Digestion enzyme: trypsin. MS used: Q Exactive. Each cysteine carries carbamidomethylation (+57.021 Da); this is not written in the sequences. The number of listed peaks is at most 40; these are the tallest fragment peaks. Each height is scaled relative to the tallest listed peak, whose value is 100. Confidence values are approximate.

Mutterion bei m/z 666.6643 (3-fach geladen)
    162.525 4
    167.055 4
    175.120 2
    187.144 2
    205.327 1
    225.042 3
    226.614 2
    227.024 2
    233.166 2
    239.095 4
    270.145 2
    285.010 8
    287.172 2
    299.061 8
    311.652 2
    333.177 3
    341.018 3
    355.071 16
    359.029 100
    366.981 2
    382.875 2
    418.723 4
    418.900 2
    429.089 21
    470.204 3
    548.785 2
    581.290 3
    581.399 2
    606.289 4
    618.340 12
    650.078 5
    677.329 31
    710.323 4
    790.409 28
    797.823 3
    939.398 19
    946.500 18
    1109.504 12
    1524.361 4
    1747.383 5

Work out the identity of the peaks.
333.177 y3, 470.204 b8++, 581.290 b5, 606.289 y5, 677.329 y6, 710.323 b6, 790.409 y7, 939.398 b8, 946.500 y9, 1109.504 b10

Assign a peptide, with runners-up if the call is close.
VAHCLENDLGVIACIGEK
Reliability: 99%
Other contenders: -

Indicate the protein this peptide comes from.
Triosephosphate isomerase (LOC113062637, A0A6P6LX43, Carassius auratus), residues 113 to 130.

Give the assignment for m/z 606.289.
The identity of the m/z 606.289 peak is y5: the last 5 residues (CIGEK), charge 1+.

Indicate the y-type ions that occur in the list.
y3, y5, y6, y7 and y9.

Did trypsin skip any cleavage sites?
No site was missed.